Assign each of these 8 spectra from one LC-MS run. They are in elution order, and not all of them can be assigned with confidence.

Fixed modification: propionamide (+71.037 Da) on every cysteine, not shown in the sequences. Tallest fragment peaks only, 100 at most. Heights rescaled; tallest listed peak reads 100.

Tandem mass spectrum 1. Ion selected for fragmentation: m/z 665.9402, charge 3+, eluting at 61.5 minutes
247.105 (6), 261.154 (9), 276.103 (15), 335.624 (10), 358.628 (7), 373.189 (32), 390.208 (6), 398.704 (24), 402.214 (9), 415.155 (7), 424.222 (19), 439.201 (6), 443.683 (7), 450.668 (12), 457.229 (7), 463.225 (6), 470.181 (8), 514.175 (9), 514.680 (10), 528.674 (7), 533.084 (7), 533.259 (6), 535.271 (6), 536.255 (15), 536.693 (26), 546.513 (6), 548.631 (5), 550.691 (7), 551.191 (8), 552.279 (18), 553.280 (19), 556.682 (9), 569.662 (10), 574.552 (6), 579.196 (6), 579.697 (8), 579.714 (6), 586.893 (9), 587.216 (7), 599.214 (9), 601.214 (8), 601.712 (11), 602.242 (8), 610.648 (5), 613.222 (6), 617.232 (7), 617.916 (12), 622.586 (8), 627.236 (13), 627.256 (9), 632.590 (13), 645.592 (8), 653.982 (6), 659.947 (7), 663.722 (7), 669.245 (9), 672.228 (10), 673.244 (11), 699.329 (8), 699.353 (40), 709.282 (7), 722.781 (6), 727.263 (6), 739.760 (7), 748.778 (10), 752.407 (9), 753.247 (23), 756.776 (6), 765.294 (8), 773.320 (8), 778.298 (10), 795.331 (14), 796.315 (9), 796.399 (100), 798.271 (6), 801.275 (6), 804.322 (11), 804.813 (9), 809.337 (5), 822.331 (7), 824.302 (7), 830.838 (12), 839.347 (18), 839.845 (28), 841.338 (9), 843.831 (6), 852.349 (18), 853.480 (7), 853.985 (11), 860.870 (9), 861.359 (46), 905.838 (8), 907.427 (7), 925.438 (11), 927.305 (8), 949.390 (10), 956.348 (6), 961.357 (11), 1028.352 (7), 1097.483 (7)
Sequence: TCLLNETGDEPFQYKN, carrying an iron(III) ion in place of three protons (+52.911 Da) at an undetermined site
Estimated confidence: highly likely, 90%
Lower-ranked matches: none in contention
From protein: Glutamine synthetase (GLUL, P15104)
Organism: Homo sapiens
Assignments: 261.154 y2 | 424.222 y3 | 552.279 y4 | 699.353 y5 | 796.399 y6 | 398.704 y6²⁺ | 925.438 y7 | 463.225 y7²⁺ | 1097.483 y9 | 804.322 y13²⁺ | 860.870 y14²⁺ | 276.103 b2 | 798.271 b6 | 956.348 b8 | 907.427 y7-H2O | 852.349 y14-NH3²⁺ | 373.189 internal-PFQ | 439.201 internal-FQY | 536.255 internal-PFQY

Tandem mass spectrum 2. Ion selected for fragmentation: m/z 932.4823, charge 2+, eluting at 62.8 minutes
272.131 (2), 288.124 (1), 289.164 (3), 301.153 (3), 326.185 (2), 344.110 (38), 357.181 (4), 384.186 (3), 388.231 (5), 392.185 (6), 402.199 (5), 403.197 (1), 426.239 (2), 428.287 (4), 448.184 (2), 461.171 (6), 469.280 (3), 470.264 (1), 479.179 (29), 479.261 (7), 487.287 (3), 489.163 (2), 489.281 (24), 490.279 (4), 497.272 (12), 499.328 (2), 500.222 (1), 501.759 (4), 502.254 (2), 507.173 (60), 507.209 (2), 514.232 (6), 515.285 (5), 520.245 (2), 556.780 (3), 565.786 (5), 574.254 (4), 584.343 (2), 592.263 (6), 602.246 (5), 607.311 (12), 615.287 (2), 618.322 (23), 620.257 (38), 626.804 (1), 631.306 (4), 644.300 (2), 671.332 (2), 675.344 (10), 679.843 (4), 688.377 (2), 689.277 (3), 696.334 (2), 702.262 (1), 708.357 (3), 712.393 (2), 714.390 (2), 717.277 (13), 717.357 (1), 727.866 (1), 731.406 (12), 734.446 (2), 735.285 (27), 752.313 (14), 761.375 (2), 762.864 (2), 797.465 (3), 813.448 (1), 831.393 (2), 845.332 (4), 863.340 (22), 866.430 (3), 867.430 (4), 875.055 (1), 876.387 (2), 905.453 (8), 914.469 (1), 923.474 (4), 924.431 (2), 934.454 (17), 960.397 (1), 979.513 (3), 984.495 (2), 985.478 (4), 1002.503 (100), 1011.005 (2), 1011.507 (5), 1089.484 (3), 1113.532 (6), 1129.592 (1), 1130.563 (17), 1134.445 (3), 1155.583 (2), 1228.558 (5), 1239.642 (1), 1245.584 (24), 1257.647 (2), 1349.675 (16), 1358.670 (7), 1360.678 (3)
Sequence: none found

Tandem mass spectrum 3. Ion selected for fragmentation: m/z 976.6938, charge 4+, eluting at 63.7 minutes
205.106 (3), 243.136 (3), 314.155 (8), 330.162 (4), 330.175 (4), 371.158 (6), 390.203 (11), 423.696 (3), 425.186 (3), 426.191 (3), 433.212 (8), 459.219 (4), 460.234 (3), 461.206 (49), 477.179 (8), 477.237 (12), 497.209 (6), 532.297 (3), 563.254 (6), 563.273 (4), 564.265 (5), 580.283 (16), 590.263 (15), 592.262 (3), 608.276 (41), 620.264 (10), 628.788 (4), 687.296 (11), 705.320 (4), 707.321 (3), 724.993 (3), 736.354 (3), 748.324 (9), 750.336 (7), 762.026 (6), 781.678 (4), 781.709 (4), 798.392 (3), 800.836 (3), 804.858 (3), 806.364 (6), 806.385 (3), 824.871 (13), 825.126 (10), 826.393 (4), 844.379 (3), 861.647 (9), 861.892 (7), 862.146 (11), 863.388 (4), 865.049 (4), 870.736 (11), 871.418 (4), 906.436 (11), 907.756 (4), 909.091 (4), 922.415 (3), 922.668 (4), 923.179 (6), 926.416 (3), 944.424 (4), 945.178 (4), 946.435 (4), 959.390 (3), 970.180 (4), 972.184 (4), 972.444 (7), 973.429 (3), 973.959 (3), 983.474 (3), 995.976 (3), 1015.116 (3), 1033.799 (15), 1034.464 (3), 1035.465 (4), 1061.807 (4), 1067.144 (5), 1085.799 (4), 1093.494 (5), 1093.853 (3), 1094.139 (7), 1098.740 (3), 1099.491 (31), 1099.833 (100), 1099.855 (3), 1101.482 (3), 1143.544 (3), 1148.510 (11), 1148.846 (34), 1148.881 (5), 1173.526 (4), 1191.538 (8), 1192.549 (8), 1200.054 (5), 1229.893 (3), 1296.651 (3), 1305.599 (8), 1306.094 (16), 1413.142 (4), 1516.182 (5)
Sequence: MSLEFPTGDSTQPN[Deamidated]GGLSHTGTPKPSGVQMDQPCCR
Estimated confidence: more likely than not, 75%
Lower-ranked matches: MSLEFPTGDSTQPNGGLSHTGTPKPSGVQ[Deamidated]MDQPCCR [less likely, 5%]
From protein: Endophilin-A1 (SH3GL2, Q99962)
Organism: Homo sapiens
Assignments for the first candidate: 620.264 y4 | 748.324 y5 | 844.379 y14²⁺ | 563.254 y14³⁺ | 973.959 y17²⁺ | 762.026 y20³⁺ | 1305.599 y24²⁺ | 870.736 y24³⁺ | 1067.144 y30³⁺ | 1099.491 y31³⁺ | 1148.510 y32³⁺ | 1191.538 y33³⁺ | 461.206 b4 | 608.276 b5 | 705.320 b6 | 806.385 b7 | 863.388 b8 | 314.155 b3-H2O | 590.263 b5-H2O | 433.212 a4 | 580.283 a5 | 972.184 parent-H2O⁴⁺ | 972.444 parent-NH3⁴⁺ | 371.158 internal-PTGD | 390.203 internal-LEF | 477.237 internal-SLEF | 1099.833 y31³⁺ 13C | 1148.846 y32³⁺ 13C | 1306.094 y24²⁺ 13C

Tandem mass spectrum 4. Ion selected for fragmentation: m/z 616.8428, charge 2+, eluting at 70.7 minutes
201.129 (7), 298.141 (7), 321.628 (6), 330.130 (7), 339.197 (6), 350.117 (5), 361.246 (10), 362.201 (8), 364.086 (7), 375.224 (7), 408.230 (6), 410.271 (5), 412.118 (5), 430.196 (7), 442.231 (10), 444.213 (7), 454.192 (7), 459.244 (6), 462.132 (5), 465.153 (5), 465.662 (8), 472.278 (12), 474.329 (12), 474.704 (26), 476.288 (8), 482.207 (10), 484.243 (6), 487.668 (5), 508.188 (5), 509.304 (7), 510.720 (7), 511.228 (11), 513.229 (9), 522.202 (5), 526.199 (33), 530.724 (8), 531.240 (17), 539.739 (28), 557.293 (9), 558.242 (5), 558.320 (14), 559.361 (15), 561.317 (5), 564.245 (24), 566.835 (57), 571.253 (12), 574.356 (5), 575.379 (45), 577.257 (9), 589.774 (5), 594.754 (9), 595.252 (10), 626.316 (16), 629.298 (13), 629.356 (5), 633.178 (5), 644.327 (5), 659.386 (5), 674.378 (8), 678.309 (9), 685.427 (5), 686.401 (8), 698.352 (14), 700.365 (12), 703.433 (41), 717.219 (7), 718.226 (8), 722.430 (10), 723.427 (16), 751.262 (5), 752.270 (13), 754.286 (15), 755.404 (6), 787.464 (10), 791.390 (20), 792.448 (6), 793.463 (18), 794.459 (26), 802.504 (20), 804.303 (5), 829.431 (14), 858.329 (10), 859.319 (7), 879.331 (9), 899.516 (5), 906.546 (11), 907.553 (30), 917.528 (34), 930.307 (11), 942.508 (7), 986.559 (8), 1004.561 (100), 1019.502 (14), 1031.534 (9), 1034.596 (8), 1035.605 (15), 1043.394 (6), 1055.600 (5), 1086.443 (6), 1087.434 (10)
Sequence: DLSS[Formyl]VQTLLTK
Estimated confidence: highly likely, 90%
Lower-ranked matches: none in contention
Formula: C53H93N13O20
Calculated monoisotopic mass: 1231.6660 Da
From protein: Spectrin alpha chain, non-erythrocytic 1 (SPTAN1, Q13813)
Organism: Homo sapiens
Assignments: 361.246 y3 | 474.329 y4 | 575.379 y5 | 703.433 y6 | 802.504 y7 | 917.528 y8 | 1004.561 y9 | 685.427 y6-H2O | 686.401 y6-NH3 | 899.516 y8-H2O | 986.559 y9-H2O | 298.141 b3-H2O | 430.196 internal-SS[Formyl]VQ

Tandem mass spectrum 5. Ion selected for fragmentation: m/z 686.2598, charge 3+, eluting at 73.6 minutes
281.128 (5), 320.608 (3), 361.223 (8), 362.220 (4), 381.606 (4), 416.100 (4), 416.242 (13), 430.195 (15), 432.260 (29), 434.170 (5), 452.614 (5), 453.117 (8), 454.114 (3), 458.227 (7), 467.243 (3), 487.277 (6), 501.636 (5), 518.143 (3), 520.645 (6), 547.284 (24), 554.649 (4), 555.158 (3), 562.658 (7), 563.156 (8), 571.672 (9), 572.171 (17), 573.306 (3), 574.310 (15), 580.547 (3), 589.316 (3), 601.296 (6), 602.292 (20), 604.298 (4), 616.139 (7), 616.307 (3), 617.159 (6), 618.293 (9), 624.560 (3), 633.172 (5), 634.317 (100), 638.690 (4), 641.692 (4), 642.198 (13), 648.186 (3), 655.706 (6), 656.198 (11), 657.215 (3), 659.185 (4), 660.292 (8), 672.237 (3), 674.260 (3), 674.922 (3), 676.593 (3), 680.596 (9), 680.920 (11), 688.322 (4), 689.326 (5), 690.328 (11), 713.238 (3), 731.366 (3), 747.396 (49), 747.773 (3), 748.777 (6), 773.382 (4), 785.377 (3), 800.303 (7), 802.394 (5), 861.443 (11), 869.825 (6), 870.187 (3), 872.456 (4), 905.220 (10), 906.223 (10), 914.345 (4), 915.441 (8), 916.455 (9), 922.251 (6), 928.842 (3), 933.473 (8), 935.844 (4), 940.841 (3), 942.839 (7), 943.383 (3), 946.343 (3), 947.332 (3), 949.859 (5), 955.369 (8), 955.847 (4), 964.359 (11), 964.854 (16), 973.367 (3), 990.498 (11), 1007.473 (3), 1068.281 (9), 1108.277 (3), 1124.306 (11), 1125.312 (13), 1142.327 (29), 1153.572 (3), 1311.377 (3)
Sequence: NGFDQCDYGWLSDASVR, carrying an iron(III) ion in place of three protons (+52.911 Da) at an undetermined site
Estimated confidence: highly likely, 90%
Lower-ranked matches: none in contention
From protein: Versican core protein (VCAN, P13611)
Organism: Homo sapiens
Assignments: 361.223 y3 | 432.260 y4 | 547.284 y5 | 634.317 y6 | 747.396 y7 | 933.473 y8 | 467.243 y8²⁺ | 990.498 y9 | 1153.572 y10 | 869.825 y14²⁺ | 434.170 b4 | 1124.306 b9 | 616.307 y6-H2O | 916.455 y8-NH3 | 680.596 parent-NH3³⁺ | 1125.312 b9 13C

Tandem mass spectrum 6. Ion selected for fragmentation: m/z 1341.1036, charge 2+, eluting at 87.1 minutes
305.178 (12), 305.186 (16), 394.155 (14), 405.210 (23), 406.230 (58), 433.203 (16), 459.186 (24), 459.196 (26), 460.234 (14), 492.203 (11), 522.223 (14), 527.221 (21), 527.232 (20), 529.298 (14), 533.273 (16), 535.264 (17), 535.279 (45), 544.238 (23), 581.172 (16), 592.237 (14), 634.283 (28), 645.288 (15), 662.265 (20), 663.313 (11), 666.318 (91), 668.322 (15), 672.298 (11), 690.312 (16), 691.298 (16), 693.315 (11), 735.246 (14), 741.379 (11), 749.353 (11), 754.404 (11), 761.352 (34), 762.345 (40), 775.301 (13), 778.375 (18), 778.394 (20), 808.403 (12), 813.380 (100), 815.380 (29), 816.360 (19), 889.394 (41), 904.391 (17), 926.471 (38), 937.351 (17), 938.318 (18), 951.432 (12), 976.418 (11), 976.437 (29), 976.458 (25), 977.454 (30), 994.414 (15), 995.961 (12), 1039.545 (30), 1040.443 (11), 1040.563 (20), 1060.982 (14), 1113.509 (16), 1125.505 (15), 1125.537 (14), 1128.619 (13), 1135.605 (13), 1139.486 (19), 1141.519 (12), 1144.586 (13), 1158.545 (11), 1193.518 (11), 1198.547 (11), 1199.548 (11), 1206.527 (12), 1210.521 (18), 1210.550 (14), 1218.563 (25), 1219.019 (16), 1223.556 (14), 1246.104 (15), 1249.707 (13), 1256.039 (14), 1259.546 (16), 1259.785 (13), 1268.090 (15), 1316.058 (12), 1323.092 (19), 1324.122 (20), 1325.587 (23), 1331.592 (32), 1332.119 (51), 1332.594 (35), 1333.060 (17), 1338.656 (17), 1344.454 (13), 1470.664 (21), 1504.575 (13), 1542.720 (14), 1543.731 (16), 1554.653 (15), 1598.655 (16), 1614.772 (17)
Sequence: AVDFQEAQSYADDN[Deamidated]SLLFMETSAK
Estimated confidence: more likely than not, 75%
Lower-ranked matches: AVDFQEAQSYADDNSLLFMETSAK via the M+1 peak [less likely, 5%]
From protein: Ras-related protein Rab-5A (RAB5A, P20339)
Organism: Homo sapiens
Assignments for the first candidate: 305.186 y3 | 406.230 y4 | 535.279 y5 | 666.318 y6 | 813.380 y7 | 926.471 y8 | 1039.545 y9 | 1542.720 y14 | 1060.982 y19²⁺ | 1198.547 y21²⁺ | 1256.039 y22²⁺ | 433.203 b4 | 690.312 b6 | 761.352 b7 | 889.394 b8 | 976.437 b9 | 1139.486 b10 | 1210.550 b11 | 1325.587 b12 | 1338.656 y12-H2O | 544.238 b5-NH3 | 672.298 b6-H2O | 1193.518 b11-NH3 | 1332.119 parent-H2O²⁺ | 1332.594 parent-NH3²⁺ | 1543.731 y14 13C

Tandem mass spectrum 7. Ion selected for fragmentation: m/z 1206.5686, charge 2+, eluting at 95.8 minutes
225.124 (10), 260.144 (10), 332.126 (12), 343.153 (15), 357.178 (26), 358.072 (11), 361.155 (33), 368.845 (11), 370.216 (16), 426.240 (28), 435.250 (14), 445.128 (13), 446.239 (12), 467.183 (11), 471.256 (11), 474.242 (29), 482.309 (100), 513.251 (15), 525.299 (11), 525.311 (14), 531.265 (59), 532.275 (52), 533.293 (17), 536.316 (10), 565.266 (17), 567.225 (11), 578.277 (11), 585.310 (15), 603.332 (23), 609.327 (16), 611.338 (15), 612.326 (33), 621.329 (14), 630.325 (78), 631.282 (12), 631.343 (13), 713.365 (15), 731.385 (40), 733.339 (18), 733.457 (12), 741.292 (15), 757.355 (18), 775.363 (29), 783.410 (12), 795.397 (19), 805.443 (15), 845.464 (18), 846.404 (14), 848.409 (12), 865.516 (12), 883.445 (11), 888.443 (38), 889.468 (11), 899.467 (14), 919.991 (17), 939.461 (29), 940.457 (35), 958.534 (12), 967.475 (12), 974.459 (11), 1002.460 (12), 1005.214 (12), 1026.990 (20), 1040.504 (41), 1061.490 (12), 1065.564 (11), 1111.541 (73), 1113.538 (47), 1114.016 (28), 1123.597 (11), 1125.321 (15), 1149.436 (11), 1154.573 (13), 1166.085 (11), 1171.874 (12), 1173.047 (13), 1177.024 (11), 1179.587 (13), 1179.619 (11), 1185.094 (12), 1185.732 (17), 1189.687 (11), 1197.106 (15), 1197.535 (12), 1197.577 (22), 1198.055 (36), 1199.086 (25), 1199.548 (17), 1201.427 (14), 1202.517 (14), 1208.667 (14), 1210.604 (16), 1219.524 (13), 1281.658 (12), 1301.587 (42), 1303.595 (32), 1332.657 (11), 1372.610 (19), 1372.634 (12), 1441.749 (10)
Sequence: VSCLGVTDD[Dehydrated]GMAVATGSWDSFLK
Estimated confidence: about even, 60%
Lower-ranked matches: VSCLGVT[Dehydrated]DDGMAVATGSWDSFLK [less likely, 10%]; VSCLGVTD[Dehydrated]DGMAVATGSWDSFLK [less likely, 10%]
Assignments for the first candidate: 609.327 y5 | 795.397 y6 | 939.461 y8 | 1040.504 y9 | 1111.541 y10 | 1210.604 y11 | 1281.658 y12 | 361.155 b3 | 474.242 b4 | 531.265 b5 | 630.325 b6 | 731.385 b7 | 846.404 b8 | 1202.517 b12 | 1301.587 b13 | 1372.634 b14 | 775.363 y15-NH3²⁺ | 513.251 b5-H2O | 612.326 b6-H2O | 713.365 b7-H2O | 1197.577 parent-H2O²⁺ | 1198.055 parent-NH3²⁺

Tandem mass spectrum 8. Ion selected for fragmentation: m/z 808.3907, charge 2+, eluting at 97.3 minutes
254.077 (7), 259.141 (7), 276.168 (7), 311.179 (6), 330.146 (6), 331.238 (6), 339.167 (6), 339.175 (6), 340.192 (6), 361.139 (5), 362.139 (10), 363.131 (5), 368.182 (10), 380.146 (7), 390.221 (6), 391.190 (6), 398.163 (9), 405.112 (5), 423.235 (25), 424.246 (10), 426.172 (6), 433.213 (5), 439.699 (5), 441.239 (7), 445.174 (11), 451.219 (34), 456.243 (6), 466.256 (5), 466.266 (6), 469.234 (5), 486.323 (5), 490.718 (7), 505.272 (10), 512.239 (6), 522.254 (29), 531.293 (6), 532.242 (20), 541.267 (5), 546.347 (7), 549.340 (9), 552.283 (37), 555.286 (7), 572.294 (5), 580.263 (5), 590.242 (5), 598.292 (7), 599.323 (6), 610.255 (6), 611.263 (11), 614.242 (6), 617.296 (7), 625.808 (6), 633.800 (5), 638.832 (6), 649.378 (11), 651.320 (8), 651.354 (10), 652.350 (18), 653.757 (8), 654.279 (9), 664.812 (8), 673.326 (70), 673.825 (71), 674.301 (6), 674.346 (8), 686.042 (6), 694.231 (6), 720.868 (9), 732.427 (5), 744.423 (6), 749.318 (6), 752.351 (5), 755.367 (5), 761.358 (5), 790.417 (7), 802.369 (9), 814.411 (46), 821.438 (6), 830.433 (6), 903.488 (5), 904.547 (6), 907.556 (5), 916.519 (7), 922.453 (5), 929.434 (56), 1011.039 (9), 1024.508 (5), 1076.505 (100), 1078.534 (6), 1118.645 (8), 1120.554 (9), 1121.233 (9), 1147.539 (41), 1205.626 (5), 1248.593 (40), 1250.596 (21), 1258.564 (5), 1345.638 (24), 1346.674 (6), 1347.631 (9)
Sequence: [Formyl]-ELPTAFDYVEFTR
Estimated confidence: highly likely, 85%
Lower-ranked matches: none in contention
Formula: C75H106N16O24
Calculated monoisotopic mass: 1614.7566 Da
From protein: Spectrin alpha chain, non-erythrocytic 1 (SPTAN1, Q13813)
Organism: Homo sapiens
Assignments: 276.168 y2 | 423.235 y3 | 552.283 y4 | 651.354 y5 | 814.411 y6 | 929.434 y7 | 1076.505 y8 | 1147.539 y9 | 1248.593 y10 | 1345.638 y11 | 673.326 y11²⁺ | 368.182 b3 | 469.234 b4 | 802.369 b7 | 259.141 y2-NH3 | 664.812 y11-NH3²⁺ | 720.868 y12-H2O²⁺ | 451.219 b4-H2O | 522.254 b5-H2O | 340.192 a3 | 532.242 internal-PTAFD | 673.825 y11²⁺ 13C

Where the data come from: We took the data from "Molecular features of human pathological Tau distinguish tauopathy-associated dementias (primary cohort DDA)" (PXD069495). The sample derives from Homo sapiens. Recorded for this sample: material: cerebral cortex; clinical group: Alzheimer disease; extract: sarkosyl-insoluble fraction. Enzyme: trypsin. MS/MS acquired on timsTOF Pro.